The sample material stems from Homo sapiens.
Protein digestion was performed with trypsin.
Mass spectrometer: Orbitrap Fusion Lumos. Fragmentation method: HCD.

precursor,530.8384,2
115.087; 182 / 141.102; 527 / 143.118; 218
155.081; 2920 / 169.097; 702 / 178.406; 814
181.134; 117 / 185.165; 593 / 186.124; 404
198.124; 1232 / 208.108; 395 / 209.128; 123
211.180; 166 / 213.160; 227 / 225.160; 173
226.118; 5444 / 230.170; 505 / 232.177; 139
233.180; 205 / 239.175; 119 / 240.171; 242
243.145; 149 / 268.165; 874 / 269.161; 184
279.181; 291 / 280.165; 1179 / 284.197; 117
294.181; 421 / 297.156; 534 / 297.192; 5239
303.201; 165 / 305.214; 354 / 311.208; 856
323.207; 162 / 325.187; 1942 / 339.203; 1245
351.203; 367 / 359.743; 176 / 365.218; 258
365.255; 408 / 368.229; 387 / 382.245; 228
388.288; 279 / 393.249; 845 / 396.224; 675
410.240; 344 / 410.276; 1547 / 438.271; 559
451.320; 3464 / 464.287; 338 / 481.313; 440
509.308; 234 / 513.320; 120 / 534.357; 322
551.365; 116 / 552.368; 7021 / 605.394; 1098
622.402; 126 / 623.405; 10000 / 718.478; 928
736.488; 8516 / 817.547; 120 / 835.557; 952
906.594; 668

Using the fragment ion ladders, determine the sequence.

The precursor sits at m/z 530.8384 with charge 2+, so the neutral mass is 1059.662 Da.

Take water plus a proton (19.018) as the start and read the y series from the C-terminus:
y1 451.320: +432.302 = K(+304.21)
y2 552.368: +101.048 = T
y3 623.405: +71.037 = A
y4 736.488: +113.083 = L/I
y5 835.557: +99.069 = V
y6 906.594: +71.037 = A
The last y ion falls 154.08 short of MH+, which corresponds to perhaps G + P (order unknown)

Beginning at a proton (1.007), read the b ions from the N-terminus:
b2 155.081: +154.074 = perhaps G + P (order unknown)
b3 226.118: +71.037 = A
b4 325.187: +99.069 = V
b5 438.271: +113.084 = L/I
b6 509.308: +71.037 = A
The whole peptide (MH+ - H2O) lies 533.35 above the last b ion, matching perhaps K(+304.21) + T (order unknown)

Together the steps give <gap 154.074>AVLATK[TMTpro], with each open stretch written as its mass. Read L as L or I.

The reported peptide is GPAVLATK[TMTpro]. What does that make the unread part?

GP accounts for the 154.074 gap (calc. 154.074).
Calculated mass 1059.661 Da; observed 1059.662 Da.

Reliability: 0.99
Interpreted peaks: y1 (451.320) | y2 (552.368) | y3 (623.405) | y4 (736.488) | y5 (835.557) | y6 (906.594) | b2 (155.081) | b3 (226.118) | b4 (325.187) | b5 (438.271) | b6 (509.308) | y2-H2O (534.357) | y3-H2O (605.394) | y4-H2O (718.478) | y4-H2O++ (359.743) | y5-H2O (817.547) | b3-H2O (208.108) | a3 (198.124) | a4 (297.192) | a5 (410.276) | a6 (481.313) | internal PA-CO (141.102) | internal PA (169.097) | internal VL-CO (185.165) | internal VL (213.160) | internal PAV (268.165) | internal AVL (284.197) | tag ion (305.214)